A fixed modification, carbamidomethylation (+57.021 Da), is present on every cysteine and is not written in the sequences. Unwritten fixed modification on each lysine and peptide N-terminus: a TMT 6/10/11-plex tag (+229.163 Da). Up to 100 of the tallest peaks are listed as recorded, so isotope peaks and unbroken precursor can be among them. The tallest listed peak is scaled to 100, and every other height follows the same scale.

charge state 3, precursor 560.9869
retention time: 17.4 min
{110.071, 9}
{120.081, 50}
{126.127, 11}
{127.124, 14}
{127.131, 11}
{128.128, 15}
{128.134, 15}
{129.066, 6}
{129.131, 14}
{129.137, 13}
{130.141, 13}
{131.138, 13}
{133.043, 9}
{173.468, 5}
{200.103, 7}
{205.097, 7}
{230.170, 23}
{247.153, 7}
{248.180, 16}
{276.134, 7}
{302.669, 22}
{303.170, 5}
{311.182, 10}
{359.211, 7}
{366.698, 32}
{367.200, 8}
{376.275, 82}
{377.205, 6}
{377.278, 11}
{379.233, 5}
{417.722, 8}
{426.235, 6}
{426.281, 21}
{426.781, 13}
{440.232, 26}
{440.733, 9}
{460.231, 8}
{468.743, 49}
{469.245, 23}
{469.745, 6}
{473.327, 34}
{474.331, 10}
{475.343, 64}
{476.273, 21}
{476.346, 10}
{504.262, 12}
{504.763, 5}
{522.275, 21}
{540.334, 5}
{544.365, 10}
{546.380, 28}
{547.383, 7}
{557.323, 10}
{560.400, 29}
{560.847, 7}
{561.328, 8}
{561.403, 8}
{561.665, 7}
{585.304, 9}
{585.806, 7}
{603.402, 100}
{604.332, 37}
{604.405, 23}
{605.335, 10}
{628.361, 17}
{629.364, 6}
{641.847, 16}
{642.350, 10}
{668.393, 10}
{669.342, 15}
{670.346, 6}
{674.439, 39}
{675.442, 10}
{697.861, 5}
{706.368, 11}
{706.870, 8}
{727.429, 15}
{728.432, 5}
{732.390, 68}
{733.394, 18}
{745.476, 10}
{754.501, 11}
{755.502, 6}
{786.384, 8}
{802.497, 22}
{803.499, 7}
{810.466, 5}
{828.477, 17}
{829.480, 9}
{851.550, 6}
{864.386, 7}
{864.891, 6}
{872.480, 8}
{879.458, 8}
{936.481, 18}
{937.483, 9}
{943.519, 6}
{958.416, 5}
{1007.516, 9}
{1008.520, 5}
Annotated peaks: y1 +K (376.275) | y2 +V (475.343) | y3 +A (546.380) | y4 +G (603.402) | y5 +A (674.439) | y6 +A (745.476) | y7 +G (802.497) | b1 +M(+15.99) (377.205) | b2 +V (476.273) | b3 +Q (604.332) | b4 +Q (732.390) | b5 +F (879.458) | b6 +G (936.481) | b7 +A (1007.516) | b3-CH4SO (540.334) | b4-CH4SO (668.393) | b6-CH4SO (872.480) | b7-CH4SO (943.519) | int(GA) (129.066) | int(GAA) (200.103) | int(FG) (205.097) | int(QF) (276.134) | Imm-F (120.081) | cleaved tag (230.170) | tag reporter (126.127) | tag reporter (127.124) | tag reporter (127.131) | tag reporter (128.128) | tag reporter (128.134) | tag reporter (129.131) | tag reporter (129.137) | tag reporter (130.141) | tag reporter (131.138) | y1 M+1 (377.278) | y2 M+1 (476.346) | y3 M+1 (547.383) | y4 M+1 (604.405) | b3 M+1 (605.335) | y5 M+1 (675.442) | b4 M+1 (733.394) | y7 M+1 (803.499) | b6 M+1 (937.483) | b7 M+1 (1008.520)
Proposed peptide: M(+15.99)VQQFGAAGAVK [confident]
PTMs: oxidation on M1 | Monoisotopic mass: 1679.9435 Da | Matched intensity: 56% | Bond coverage: 11 of 11 | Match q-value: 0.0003 | Source protein: Coatomer subunit gamma (CTHT_0012100, G0S125) | Position in protein: 231-242 | Taxon: Chaetomium thermophilum
Further peaks fit a co-eluting peptide: QAQAVTPPLAPK, charge 3, m/z 560.35; its peaks: y2 (473.327) | y3 (544.365) | b3 (557.323) | b4 (628.361) | b5 (727.429) | y5 (754.501) | b6 (828.477) | y6 (851.550)

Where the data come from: The sample was obtained from Thermochaetoides thermophila. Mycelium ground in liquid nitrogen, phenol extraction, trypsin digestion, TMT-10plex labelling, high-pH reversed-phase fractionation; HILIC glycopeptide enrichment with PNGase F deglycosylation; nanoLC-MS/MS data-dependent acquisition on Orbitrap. The sample: strain: CGMCC 3.17990; material: mycelium; medium: CCM medium; time: 3 days growth; temperature: 30, 50 and 55 °C mixed in one TMT set; fraction: 17. Proteolytic enzyme: trypsin. These are HCD spectra acquired on Q Exactive Plus.